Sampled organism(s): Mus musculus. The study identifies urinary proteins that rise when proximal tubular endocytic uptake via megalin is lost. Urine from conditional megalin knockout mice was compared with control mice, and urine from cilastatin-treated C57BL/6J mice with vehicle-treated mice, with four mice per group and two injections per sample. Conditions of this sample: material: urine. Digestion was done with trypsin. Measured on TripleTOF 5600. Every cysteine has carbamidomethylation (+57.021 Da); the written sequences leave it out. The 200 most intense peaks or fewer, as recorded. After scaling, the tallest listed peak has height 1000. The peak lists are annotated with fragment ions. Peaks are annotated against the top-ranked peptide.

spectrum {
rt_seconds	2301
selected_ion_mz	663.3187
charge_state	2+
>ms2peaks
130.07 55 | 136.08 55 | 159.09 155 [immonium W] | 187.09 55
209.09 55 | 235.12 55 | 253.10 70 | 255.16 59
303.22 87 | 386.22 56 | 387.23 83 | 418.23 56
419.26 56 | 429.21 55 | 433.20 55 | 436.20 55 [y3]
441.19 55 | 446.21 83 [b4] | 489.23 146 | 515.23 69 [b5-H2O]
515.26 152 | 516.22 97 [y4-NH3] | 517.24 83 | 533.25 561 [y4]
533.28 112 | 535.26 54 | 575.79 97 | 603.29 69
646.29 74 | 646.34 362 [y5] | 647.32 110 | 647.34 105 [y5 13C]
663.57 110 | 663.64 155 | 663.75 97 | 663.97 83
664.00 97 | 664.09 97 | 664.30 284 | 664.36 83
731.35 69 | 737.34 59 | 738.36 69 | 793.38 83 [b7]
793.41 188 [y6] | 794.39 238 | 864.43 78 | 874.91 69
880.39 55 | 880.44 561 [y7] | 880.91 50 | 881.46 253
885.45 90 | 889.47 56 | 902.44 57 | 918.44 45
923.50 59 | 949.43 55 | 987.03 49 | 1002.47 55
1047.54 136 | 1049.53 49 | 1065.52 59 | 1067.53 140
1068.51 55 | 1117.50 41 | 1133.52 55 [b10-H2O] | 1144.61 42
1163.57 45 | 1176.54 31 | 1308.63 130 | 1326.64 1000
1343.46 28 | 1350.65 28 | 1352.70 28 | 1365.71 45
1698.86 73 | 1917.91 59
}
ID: TGTWSFLPTCR
Confidence in the match: 0.99
Close rivals: n/a
Modified residues: only the fixed ones
Chemical formula: C59H88N16O17S
Precursor error: -0.4 ppm
Matched intensity: 28%
Residues whose order the peaks leave open: T1-W4, T9-R11